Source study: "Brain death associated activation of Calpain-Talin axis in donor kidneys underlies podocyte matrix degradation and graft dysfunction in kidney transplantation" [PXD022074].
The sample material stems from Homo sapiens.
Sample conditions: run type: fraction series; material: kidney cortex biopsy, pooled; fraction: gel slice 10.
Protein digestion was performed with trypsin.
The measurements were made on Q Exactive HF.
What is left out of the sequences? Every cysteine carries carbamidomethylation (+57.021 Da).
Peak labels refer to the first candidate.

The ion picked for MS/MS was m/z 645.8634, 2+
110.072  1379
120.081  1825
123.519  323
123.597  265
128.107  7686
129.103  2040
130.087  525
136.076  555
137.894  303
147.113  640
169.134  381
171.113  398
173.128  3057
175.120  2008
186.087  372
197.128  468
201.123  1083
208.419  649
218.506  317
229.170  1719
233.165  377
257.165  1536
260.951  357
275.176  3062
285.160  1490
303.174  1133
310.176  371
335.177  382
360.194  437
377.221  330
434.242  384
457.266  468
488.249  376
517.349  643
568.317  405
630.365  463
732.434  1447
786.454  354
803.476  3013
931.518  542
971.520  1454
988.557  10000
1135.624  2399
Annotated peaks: 175.120 [y(1)] | 517.349 [y(4)] | 732.434 [y(6)] | 803.476 [y(7)] | 988.557 [y(9)] | 1135.624 [y(10)] | 568.317 [y(10) 2+] | 303.174 [b(2)] | 360.194 [b(3)] | 488.249 [b(4)] | 786.454 [y(7)-NH3] | 457.266 [y(8)-H2O 2+] | 971.520 [y(9)-NH3] | 285.160 [b(2)-H2O] | 128.107 [a(1)] | 275.176 [a(2)] | 186.087 [int(GQ)] | 120.081 [imm(F)]
Best hit: (ac)-IFGQANTTLKR
Match confidence: leaning
Could also be: -